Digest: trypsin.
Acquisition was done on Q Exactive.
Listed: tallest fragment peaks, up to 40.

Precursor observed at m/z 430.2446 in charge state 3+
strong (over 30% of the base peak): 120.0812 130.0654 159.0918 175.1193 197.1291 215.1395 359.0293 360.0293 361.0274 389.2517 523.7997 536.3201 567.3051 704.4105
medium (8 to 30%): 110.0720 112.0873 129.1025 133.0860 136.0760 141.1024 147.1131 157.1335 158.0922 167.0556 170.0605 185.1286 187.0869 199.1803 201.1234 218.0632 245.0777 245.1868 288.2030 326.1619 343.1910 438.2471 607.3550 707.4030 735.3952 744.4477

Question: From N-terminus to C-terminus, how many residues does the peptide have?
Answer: Residue count: 10.

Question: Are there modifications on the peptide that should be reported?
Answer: Nope.

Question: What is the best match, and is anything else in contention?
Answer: ELWRPAFTLR 99%

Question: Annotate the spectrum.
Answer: [(112.0873, "R-NH3 immonium"), (120.0812, "F immonium"), (158.0922, "y1-NH3"), (159.0918, "W immonium"), (175.1193, "y1"), (215.1395, "a2"), (288.2030, "y2"), (343.1910, "internal-WR"), (389.2517, "y3"), (523.7997, "y8++"), (536.3201, "y4"), (567.3051, "b4-H2O"), (607.3550, "y5"), (704.4105, "y6"), (735.3952, "b6-H2O")]

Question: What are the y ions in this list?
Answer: y1, y2, y3, y4, y5, y6 and y8.

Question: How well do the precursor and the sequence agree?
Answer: Error +2.5 ppm vs. calculated m/z 430.2435.